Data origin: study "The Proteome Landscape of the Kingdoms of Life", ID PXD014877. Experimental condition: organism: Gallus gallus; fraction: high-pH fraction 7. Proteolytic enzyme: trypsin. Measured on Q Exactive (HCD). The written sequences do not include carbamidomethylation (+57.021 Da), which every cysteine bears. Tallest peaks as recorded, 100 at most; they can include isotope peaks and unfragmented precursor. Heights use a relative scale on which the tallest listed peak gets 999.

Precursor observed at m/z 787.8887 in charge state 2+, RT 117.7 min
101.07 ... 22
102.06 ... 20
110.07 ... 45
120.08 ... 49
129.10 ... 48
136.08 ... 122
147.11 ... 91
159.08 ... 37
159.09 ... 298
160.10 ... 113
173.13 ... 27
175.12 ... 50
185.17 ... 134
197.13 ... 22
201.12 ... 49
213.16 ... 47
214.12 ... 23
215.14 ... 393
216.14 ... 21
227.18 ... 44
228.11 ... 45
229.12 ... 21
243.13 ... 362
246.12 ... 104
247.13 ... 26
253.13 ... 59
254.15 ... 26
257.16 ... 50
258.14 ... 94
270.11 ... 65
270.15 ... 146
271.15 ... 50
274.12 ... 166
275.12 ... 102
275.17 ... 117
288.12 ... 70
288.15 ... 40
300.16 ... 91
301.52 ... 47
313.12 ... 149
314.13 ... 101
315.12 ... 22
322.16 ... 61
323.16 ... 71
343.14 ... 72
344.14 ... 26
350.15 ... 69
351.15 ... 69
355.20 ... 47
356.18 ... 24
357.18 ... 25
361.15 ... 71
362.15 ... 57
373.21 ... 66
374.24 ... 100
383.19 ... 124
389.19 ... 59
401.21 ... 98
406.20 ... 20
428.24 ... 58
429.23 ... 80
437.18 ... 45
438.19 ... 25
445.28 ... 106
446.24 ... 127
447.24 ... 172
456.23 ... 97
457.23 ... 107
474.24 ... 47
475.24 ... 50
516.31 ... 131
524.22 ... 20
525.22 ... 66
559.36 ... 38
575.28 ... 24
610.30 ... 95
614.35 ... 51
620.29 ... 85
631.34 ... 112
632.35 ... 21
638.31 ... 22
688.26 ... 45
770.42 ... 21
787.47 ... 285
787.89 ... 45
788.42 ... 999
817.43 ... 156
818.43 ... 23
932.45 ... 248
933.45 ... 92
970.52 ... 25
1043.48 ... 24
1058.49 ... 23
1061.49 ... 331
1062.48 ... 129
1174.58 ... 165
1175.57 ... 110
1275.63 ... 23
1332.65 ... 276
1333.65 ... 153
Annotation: 215.14 [a2], 243.13 [b2], 1061.49 [y9], 159.09 [immonium W], 1332.65 [y12], 932.45 [y8], 1174.58 [y10], 817.43 [y7], 1333.65 [y12 isotope], 516.31 [y5], 1062.48 [y9 isotope], 383.19 [b4-H2O], 275.17 [y2], 631.34 [y6], 1175.57 [y10 isotope], 445.28 [y4], 374.24 [y3], 401.21 [b4], 258.14 [y2-NH3], 933.45 [y8 isotope], 147.11 [y1], 300.16 [b3], 288.12 [int. EGT], 373.21 [a4], 270.11 [int. EGT-H2O], 257.16 [y2-H2O], 129.10 [y1-H2O], 787.89 [p²⁺], 159.08 [int. GT], 357.18 [int. DAAV], 1043.48 [y9-H2O], 1275.63 [y11], 818.43 [y7 isotope], 101.07 [immonium Q], 216.14 [a2 isotope], 632.35 [y6 isotope], 102.06 [immonium E]
Shortlist:
#1 IEGTLEDWDAAVQK [99%]
PTMs: none; Chemical formula: C69H107N17O25; Calculated monoisotopic mass: 1573.7624 Da; Mass error: +0.3 ppm; Matched intensity: 46%; Organism: Gallus gallus; Neutral mass: 1573.763 Da; Residues the ladder does not order: I1-E2